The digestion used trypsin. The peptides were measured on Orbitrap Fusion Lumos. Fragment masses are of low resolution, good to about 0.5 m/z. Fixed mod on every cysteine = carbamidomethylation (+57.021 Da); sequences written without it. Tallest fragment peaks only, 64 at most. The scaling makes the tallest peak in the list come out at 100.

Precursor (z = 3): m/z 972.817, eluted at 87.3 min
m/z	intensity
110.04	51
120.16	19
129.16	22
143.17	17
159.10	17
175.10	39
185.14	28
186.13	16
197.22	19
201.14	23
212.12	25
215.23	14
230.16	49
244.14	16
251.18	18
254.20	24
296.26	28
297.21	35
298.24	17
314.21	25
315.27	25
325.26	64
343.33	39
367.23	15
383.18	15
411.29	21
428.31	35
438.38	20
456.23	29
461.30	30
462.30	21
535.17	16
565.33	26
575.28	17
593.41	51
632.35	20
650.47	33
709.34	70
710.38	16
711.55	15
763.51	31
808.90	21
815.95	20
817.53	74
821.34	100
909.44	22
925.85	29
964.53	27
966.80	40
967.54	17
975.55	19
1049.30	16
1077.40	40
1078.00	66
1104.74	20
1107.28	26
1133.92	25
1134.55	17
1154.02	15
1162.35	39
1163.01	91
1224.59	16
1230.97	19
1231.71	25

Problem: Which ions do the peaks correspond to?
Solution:
175.10,y1
709.34,y6
817.53,y14 2+
975.55,y17 2+
1049.30,y18 2+
1078.00,y19 2+
1133.92,y20 2+
1163.01,y21 2+
1230.97,y22 2+
821.34,y22 3+
925.85,y25 3+
143.17,b2
230.16,b3
343.33,b4
593.41,b6
297.21,b6 2+
650.47,b7
763.51,b8
967.54,b10
1104.74,b21 2+
212.12,b3-H2O
325.26,b4-H2O
438.38,b5-H2O
315.27,a4
456.23,b5 or y8 2+
632.35,b7-H2O or y11 2+
110.04,H immonium
120.16,F immonium
159.10,W immonium
710.38,y6 isotope

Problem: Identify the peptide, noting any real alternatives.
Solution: AASLLHGLGFSNDQLERPVSDFSGGWR
Confidence: high, 99%
Other contenders: nothing close

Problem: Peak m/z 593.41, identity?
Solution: m/z 593.41 is identified as b6, representing the first 6 residues (AASLLH), charge 1+.